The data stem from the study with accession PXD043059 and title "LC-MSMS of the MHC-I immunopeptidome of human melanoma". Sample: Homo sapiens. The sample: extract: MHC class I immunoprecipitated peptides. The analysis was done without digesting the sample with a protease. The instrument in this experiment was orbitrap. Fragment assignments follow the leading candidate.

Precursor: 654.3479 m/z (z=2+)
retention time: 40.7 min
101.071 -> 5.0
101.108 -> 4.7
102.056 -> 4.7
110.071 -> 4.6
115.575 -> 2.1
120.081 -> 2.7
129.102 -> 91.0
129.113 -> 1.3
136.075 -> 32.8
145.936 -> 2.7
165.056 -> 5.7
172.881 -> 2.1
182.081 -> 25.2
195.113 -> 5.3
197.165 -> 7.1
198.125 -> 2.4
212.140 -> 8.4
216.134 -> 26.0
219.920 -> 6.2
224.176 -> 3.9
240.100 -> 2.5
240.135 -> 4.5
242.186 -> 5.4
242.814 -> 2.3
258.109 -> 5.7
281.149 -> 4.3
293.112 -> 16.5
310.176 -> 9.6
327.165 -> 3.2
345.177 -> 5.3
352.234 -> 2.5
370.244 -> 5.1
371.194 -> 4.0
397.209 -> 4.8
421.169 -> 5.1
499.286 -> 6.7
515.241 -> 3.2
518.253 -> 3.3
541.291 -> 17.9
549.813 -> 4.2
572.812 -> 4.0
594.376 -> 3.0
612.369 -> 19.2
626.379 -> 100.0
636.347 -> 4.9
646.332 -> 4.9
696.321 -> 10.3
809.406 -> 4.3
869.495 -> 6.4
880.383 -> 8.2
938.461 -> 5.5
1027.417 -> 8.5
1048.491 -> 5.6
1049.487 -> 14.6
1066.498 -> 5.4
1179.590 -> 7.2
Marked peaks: 182.081 = y1; 696.321 = y5; 809.406 = y6; 938.461 = y7; 1066.498 = y8; 1179.590 = y9; 242.186 = b2; 370.244 = b3; 499.286 = b4; 612.369 = b5; 869.495 = b7; 293.112 = y2-18; 421.169 = y3-18; 1048.491 = y8-18; 1049.487 = y8-17; 224.176 = b2-18; 352.234 = b3-18; 101.108 = a1; 371.194 = LQE internal; 101.071 = Imm-Q; 102.056 = Imm-E; 136.075 = Imm-Y
Proposed peptides:
1. KLQEIKEQEY [confident]
Error: +3.3 ppm; Intensity explained: 35%; Bonds covered: 7 of 9; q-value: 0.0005; Source protein: Citron Rho-interacting kinase (CIT, O14578); Species: Homo sapiens